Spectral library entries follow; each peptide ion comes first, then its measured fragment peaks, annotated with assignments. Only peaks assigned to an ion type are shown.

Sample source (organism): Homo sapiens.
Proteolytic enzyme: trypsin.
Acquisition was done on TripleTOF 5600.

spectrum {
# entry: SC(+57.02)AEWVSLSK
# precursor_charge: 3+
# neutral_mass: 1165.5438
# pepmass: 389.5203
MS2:
86.097 <17> immonium L/I
129.102 <8> y(1)-H2O
147.111 <18> y(1)
159.089 <9> immonium W
234.141 <38> y(2)
248.067 <18> b(2)
319.108 <16> b(3)
347.231 <15> y(3)
430.134 <8> b(4)-H2O
434.263 <100> y(4)
448.147 <13> b(4)
533.325 <18> y(5)
606.231 <7> a(5)
634.240 <21> b(5)
733.294 <7> b(6)
}
Chance of being right: 99%

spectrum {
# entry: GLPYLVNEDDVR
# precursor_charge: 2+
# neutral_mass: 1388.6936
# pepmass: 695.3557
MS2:
86.095 <14> immonium L/I
274.187 <100> y(2)
374.210 <39> internal LPY
389.215 <23> y(3)
431.229 <14> b(4)
633.284 <31> y(5)
747.336 <69> y(6)
846.397 <65> y(7)
959.480 <23> y(8)
1122.555 <45> y(9)
1219.604 <32> y(10)
}
Chance of being right: 99%